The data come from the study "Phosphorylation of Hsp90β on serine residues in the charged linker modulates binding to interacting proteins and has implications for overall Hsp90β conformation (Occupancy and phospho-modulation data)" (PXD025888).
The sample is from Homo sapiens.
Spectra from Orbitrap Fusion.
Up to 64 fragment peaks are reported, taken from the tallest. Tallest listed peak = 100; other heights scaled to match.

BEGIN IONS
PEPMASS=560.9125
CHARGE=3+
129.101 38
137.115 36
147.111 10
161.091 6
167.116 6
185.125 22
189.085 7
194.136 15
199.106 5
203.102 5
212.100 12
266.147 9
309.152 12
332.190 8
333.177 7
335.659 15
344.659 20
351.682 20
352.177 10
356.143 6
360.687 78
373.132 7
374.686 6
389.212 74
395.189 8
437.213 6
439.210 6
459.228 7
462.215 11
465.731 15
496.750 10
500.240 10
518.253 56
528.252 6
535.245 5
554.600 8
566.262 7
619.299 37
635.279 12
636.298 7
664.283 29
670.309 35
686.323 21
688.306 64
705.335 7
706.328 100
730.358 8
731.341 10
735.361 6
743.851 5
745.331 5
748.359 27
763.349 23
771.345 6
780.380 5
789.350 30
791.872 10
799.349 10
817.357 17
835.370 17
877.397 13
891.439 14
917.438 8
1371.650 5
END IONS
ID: GK(+8.01)NEES(+79.97)LESTEGFR(+10.01), probability 99%
PTMs: a heavy SILAC label on K2, phosphorylation on S6 and a heavy SILAC label on R14
Calculated monoisotopic mass: 1679.7159 Da
Precursor error: -0.1 ppm
Bonds covered: 10 of 13
Neutral mass: 1679.716 Da
Stretches of unproven order: G1-K2, N3-E4, S6-L7
Fragment assignments: 161.091 is int ST-CO, 167.116 is y_1-H2O, 185.125 is y_1, 189.085 is int ST, 194.136 is b_2, 332.190 is y_2, 373.132 is int NEE, 374.686 is b_7-H3PO4²⁺, 389.212 is y_3, 437.213 is b_4, 500.240 is y_4-H2O, 518.253 is y_4, 528.252 is parent-H3PO4³⁺, 566.262 is b_5, 619.299 is y_5, 635.279 is b_6-H3PO4, 706.328 is y_6, 748.359 is b_7-H3PO4, 763.349 is y_13-H3PO4²⁺, 817.357 is y_7-H2O, 835.370 is y_7, 877.397 is b_8-H3PO4